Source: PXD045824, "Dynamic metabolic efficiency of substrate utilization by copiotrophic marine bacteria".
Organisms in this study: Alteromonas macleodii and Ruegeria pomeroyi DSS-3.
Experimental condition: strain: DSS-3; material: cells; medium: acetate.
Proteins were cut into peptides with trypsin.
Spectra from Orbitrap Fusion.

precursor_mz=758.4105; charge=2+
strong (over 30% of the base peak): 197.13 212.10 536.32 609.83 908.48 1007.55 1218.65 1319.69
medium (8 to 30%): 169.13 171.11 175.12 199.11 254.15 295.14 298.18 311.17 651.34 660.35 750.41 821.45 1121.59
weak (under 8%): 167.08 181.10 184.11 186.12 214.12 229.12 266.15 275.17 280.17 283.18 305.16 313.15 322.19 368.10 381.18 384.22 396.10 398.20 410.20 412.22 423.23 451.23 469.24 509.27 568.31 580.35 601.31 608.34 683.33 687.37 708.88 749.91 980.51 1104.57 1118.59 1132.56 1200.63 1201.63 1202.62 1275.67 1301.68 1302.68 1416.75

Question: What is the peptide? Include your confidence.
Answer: VPTPNVSAVDLTFR
Estimated confidence: almost certain

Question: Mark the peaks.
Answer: y11 = 1218.65, y8 = 908.48, internal PN = 212.10, y11++ = 609.83, y4 = 536.32, b2 = 197.13, y12 = 1319.69, y9 = 1007.55, y5 = 651.34, internal PNV = 311.17, internal PT = 199.11, y7 = 821.45, y10 = 1121.59, a2 = 169.13, b3 = 298.18, y6 = 750.41, internal AV = 171.11, y1 = 175.12, internal TPN-H2O = 295.14, y12++ = 660.35, y3 = 423.23, b5 = 509.27, y13++ = 708.88, y11-NH3++ = 601.31, internal PT-H2O = 181.10, internal PNVS = 398.20, y13 = 1416.75, internal PN-CO = 184.11, y10-NH3 = 1104.57, internal NV-CO = 186.12, a6 = 580.35, internal DL = 229.12, internal PNVSA = 469.24, b3-H2O = 280.17, y2 = 322.19, internal PNVSAV = 568.31, y2-NH3 = 305.16, b6 = 608.34, internal TPNV = 412.22, internal NV = 214.12, y12-H2O 13C = 1302.68, internal TPN = 313.15, y11-H2O = 1200.63, y12-H2O = 1301.68

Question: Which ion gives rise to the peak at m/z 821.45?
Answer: The ion observed at m/z 821.45 is y7. It represents the last 7 residues (AVDLTFR), charge 1+.

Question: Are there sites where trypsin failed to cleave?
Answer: It has none.

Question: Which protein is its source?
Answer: Glyceraldehyde-3-phosphate dehydrogenase, type I (gap-3, Q5LRD1, Ruegeria pomeroyi), residues 233 to 246.

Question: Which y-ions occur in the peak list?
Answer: y1, y2, y3, y4, y5, y6, y7, y8, y9, y10, y11, y12 and y13.